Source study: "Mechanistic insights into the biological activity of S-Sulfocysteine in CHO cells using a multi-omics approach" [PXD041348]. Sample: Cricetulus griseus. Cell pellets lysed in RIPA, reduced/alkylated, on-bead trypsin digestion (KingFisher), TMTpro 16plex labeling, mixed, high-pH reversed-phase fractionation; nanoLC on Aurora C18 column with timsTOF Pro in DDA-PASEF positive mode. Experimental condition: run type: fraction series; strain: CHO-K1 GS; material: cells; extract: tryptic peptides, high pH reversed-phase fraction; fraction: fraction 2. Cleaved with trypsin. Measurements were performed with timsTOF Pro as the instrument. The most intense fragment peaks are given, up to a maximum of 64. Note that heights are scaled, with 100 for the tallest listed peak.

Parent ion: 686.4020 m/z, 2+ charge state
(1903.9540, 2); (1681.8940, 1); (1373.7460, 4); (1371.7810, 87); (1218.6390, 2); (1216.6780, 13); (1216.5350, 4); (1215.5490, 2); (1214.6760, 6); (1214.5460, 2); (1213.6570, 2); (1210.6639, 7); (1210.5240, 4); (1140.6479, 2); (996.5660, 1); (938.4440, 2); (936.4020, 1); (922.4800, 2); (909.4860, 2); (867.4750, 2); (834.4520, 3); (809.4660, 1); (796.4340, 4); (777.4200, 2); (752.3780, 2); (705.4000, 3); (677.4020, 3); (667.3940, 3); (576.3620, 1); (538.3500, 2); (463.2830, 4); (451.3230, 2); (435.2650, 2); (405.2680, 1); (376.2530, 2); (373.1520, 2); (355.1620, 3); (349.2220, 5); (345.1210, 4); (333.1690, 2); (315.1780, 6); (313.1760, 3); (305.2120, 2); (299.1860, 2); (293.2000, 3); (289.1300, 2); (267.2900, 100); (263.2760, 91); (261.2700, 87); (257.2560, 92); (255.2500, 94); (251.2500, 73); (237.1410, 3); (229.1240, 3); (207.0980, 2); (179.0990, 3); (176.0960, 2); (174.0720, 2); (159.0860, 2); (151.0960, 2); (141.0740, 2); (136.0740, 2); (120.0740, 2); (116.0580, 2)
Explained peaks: intact tag at 305.2120, b1 at 376.2530, y1 at 451.3230, b2 at 463.2830, y2 at 538.3500, b3 at 576.3620, y3 at 667.3940, precursor-H2O 2+ at 677.4020, b4 at 705.4000, y4 at 796.4340, b5 at 834.4520, y6 at 996.5660
Top candidate: [+304.2071]-ASLEESK[+304.2071], likely
Measured neutral mass: 1370.789 Da